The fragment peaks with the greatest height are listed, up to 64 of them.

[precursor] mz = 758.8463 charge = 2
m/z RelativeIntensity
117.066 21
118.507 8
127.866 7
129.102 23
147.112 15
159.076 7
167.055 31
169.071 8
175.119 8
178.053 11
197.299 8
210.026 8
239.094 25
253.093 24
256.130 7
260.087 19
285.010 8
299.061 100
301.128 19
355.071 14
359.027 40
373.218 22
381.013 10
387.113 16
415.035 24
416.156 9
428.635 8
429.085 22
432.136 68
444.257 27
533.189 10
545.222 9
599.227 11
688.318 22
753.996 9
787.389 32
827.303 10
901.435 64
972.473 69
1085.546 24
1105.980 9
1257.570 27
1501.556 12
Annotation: 175.119: y1, 373.218: y3, 444.257: y4, 688.318: y6, 787.389: y7, 901.435: y8, 972.473: y9, 1085.546: y10, 260.087: b2, 432.136: b4, 545.222: b5
Sequence: SD(cam)GDLANVEDAPTR (35%); alternatively SDGD(cam)LANVEDAPTR (20%); alternatively (cam)-SDGDLANVEDAPTR (20%); alternatively another sequence or form (25%)

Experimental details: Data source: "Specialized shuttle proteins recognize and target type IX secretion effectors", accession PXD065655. The sample was sourced from Flavobacterium johnsoniae. Cells cross-linked with DSSO, lysed in DDM, anti-GFP agarose pull-down, short SDS-PAGE stacking, in-gel trypsin digest; nanoLC C18 50 cm, Q Exactive Plus, data-dependent top-10 HCD, label-free quantification. Conditions of this sample: strain: CJ1827 (streptomycin-resistant derivative of ATCC 17061); material: cell lysate; medium: Casitone Yeast Extract (CYE); extract: anti-GFP co-immunoprecipitation after DSSO cross-linking. Digestion was done with trypsin. Which instrument? Q Exactive Plus. Peaks come from MaxQuant's processed lists, in which most multiply charged fragments are given as 1+.